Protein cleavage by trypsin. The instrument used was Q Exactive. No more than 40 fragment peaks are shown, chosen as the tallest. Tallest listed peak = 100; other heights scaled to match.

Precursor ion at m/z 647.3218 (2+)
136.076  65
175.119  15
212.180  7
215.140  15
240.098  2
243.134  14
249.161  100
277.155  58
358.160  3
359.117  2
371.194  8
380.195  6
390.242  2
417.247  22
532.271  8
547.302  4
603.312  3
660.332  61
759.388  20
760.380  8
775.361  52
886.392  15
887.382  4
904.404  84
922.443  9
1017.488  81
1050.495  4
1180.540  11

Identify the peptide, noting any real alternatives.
{"LYIEDGADIER": "99%"}

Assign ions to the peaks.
{"175.119": "y1+", "417.247": "y3+", "532.271": "y4+", "603.312": "y5+", "660.332": "y6+", "775.361": "y7+", "904.404": "y8+", "1017.488": "y9+", "1180.540": "y10+", "277.155": "b2+", "390.242": "b3+", "886.392": "y8-H2O+", "887.382": "y8-NH3+", "249.161": "a2+", "215.140": "IE-CO internal", "243.134": "IE internal", "358.160": "IED internal", "359.117": "DGAD internal", "136.076": "Imm-Y"}

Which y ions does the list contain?
y1, y3, y4, y5, y6, y7, y8, y9 and y10.

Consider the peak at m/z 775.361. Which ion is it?
Peak m/z 775.361 -> y7+: the last 7 residues (DGADIER), charge 1+.